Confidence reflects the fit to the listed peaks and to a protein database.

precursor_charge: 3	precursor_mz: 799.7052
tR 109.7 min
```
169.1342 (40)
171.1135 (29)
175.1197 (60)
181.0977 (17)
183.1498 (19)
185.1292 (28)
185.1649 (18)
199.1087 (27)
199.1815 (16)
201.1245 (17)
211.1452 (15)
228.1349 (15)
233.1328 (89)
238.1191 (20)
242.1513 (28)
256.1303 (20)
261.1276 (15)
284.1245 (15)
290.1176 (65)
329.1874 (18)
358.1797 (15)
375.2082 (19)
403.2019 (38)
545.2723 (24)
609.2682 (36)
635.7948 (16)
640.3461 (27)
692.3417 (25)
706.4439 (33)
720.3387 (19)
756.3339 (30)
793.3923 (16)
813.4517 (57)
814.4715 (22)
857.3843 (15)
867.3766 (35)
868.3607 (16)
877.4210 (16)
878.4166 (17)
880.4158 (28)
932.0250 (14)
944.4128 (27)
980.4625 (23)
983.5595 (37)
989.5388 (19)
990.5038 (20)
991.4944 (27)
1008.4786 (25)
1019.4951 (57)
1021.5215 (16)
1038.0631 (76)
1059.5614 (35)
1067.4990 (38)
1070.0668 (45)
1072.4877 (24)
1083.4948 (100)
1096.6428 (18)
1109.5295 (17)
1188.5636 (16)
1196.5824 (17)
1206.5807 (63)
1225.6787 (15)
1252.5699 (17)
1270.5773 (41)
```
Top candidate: LAMQEFM[Oxidation]IFPTGASTFSEAM[Oxidation]R
How sure: strong, 90%
Close rivals: LAM[Oxidation]QEFMIFPTGASTFSEAM[Oxidation]R (very weak, 5%)
Modified residues: oxidation on M7 and oxidation on M20
Chemical formula: C105H161N25O33S3
Theoretical neutral mass: 2396.0851 Da
Precursor error: +3.6 ppm
Bond coverage: 10 of 20
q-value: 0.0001
Order not shown by the fragments: L1-A2, M3-F6, P10-A13, S17-M20
Fragment matches (top candidate): 175.12: y1 | 609.27: y5 | 756.33: y6 | 857.38: y7 | 944.41: y8 | 1270.58: y12 | 635.79: y12^2 | 185.13: b2 | 720.34: b6 | 867.38: b7 | 980.46: b8 | 545.27: y5-CH4SO | 793.39: y7-CH4SO | 880.42: y8-CH4SO | 1008.48: y10-CH4SO | 1252.57: y12-H2O | 1109.53: b9-H2O | 1206.58: b10-H2O | 692.34: a6 | 238.12: int. PTG-H2O | 256.13: int. PTG | 403.20: int. FPTG
Probably co-isolated: ALGMELGLPEALVER, 2+, precursor 799.44. Ions: 242.15: b3 | 813.45: y7 | 983.56: y9 | 1096.64: y10 | 1225.68: y11

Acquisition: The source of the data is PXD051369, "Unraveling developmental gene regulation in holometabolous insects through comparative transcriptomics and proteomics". Taxonomy: Bombyx mori. Experimental condition: material: whole animal; time: pupa, day 3 post-pupation; stage: pupa. Protease used: trypsin. Instrument: Orbitrap Exploris 480, HCD.